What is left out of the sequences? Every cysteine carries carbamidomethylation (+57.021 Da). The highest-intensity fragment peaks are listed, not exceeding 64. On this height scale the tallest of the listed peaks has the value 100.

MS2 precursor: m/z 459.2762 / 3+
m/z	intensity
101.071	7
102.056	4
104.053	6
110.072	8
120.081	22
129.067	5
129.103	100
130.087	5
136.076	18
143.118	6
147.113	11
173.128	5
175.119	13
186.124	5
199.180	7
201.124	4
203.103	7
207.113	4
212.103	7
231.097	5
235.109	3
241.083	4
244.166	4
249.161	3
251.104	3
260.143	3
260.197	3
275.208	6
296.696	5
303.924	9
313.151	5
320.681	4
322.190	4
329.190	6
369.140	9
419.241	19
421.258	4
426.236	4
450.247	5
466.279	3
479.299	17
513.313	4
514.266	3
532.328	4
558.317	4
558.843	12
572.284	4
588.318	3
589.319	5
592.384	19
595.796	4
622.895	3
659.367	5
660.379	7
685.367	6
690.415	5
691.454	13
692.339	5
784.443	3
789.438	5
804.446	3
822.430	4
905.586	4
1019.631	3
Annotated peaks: 147.11 -> y1 | 275.21 -> y2 | 479.30 -> y4 | 592.38 -> y5 | 296.70 -> y5(2+) | 691.45 -> y6 | 905.59 -> y8 | 1019.63 -> y9 | 558.84 -> y10(2+) | 622.90 -> y11(2+) | 260.14 -> b2 | 572.28 -> b5 | 685.37 -> b6 | 784.44 -> b7 | 129.10 -> y1-H2O | 130.09 -> y1-NH3 | 313.15 -> internal PNT | 426.24 -> internal PNTL | 104.05 -> imm(M) | 120.08 -> imm(F)
Proposed peptides:
  MKPNTLVLGFKK (confidence 0.99)
Mods: none; Formula: C64H110N16O15S; Calculated mass: 1374.8057 Da; Precursor error: +0.8 ppm; Matched intensity: 50%; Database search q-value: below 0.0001; Source protein: Solute carrier family 12 member 2 (Slc12a2, P55012); Residues: 872-883; Observed mass: 1374.807 Da
Another precursor seems to contribute: GKYGFYTHVFR (3+, m/z 458.91): 175.12 -> y1 | 186.12 -> b2 | 322.19 -> y2 | 421.26 -> y3 | 558.32 -> y4 | 659.37 -> y5 | 822.43 -> y6

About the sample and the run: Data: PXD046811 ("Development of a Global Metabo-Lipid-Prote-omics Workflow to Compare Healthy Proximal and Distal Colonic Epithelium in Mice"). The sample was obtained from Mus musculus. Sample conditions: genotype: wild type; health: healthy. Proteins were subjected to digestion with trypsin. Mass spectrometer Q Exactive HF-X, fragmentation HCD.